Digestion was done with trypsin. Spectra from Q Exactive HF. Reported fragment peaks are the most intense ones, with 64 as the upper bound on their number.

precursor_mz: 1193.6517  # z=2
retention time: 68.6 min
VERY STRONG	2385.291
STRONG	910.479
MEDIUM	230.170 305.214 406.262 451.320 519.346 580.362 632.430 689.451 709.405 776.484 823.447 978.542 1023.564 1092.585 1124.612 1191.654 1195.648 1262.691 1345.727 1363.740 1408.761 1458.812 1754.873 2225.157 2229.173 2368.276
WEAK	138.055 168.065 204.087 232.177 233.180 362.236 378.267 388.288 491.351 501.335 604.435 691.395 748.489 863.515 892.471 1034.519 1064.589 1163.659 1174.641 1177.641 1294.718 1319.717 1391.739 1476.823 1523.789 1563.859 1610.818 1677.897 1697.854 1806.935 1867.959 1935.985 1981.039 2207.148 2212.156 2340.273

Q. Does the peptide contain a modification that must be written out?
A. Yes, the peptide bears a TMTpro tag on the N-terminus and a TMTpro tag on K17.

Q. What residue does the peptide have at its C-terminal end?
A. K, lysine.

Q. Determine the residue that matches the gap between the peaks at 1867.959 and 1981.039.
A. The gap is 113.080, which matches leucine or isoleucine (L/I), residue mass 113.084.

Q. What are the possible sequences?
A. (tmtpro)-TILGSSDNVATLSNEEK(tmtpro)
How sure: near certain, 99%

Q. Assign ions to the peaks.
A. y5 = 910.479, b9 = 1191.654, b3 = 632.430, y8 = 1195.648, b8 = 1092.585, b2 = 519.346, b1 = 406.262, y1 = 451.320, y7 = 1124.612, b7 = 978.542, b10 = 1262.691, y6 = 1023.564, y2 = 580.362, y4 = 823.447, y10 = 1408.761, b11 = 1363.740, y14 = 1754.873, b4 = 689.451, intact tag = 305.214, b5 = 776.484, y3 = 709.405, b11-H2O = 1345.727, b12-H2O = 1458.812, b12 = 1476.823, y9 = 1294.718, a9 = 1163.659, y15 = 1867.959, y12 = 1610.818, b6 = 863.515, a2 = 491.351, y11 = 1523.789, b16 = 1935.985, a3 = 604.435, y13 = 1697.854, b2-H2O = 501.335, b13 = 1563.859, b14 = 1677.897, y3-H2O = 691.395, y16 = 1981.039, y8-H2O = 1177.641, b15 = 1806.935, a1 = 378.267, a5 = 748.489, y10-NH3 = 1391.739, y5-H2O = 892.471, a8 = 1064.589

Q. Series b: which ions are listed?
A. b1, b2, b3, b4, b5, b6, b7, b8, b9, b10, b11, b12, b13, b14, b15 and b16.

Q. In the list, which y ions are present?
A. y1, y2, y3, y4, y5, y6, y7, y8, y9, y10, y11, y12, y13, y14, y15 and y16.

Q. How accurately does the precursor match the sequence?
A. Referenced to the computed m/z of 1193.6515, the error is +0.2 ppm.